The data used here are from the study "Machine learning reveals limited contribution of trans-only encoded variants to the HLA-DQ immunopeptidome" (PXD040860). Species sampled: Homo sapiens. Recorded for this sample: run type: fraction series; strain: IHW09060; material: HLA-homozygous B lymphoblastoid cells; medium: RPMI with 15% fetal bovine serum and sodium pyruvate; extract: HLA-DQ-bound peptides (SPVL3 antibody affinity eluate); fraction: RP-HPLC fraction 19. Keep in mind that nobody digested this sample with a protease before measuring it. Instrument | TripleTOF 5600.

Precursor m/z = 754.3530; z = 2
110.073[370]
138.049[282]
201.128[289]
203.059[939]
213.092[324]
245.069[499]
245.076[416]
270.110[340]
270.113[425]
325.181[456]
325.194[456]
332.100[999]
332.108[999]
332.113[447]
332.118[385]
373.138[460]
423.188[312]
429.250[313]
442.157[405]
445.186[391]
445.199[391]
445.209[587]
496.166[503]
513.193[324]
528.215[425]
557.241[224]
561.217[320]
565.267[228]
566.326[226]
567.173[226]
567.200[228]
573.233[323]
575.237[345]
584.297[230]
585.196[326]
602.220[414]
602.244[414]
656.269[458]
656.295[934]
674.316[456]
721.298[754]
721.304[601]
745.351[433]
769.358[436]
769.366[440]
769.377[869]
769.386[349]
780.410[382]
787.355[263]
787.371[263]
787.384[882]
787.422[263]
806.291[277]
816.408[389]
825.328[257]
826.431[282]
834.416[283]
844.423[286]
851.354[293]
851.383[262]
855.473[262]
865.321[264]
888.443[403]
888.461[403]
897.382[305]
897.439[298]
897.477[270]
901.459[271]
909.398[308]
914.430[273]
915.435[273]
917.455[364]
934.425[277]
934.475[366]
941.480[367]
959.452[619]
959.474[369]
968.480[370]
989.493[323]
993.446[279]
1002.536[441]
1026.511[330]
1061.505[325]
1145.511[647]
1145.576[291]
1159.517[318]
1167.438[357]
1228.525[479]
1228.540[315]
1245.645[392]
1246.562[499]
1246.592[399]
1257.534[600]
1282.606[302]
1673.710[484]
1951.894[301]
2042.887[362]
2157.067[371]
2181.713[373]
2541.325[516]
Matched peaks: y(7) at 721.298 | y(8) at 834.416 | b(2) at 203.059 | b(3) at 332.108 | b(4) at 445.199 | b(5) at 573.233 | b(6) at 674.316 | b(7) at 787.384 | b(8) at 915.435 | b(10) at 1159.517 | b(11) at 1246.562 | y(6)-H2O at 575.237 | y(9)-H2O at 917.455 | b(6)-H2O at 656.295 | b(7)-H2O at 769.377 | b(8)-H2O at 897.439 | b(9)-H2O at 1026.511 | b(11)-H2O at 1228.540 | p-H2O^2+ at 745.351 | int(QED) at 373.138
Peptide call: SDELQTIQEDSAAT - 0.99
Elemental formula: C60H98N16O29
Monoisotopic mass: 1506.6686 Da
Precursor error: +15.2 ppm
Matched intensity: 26%
Backbone bonds with an ion: 9 of 13
Protein: Myelin basic protein (MBP, P02686)
Residues the ladder does not order: S1-D2, E9-D10, A12-T14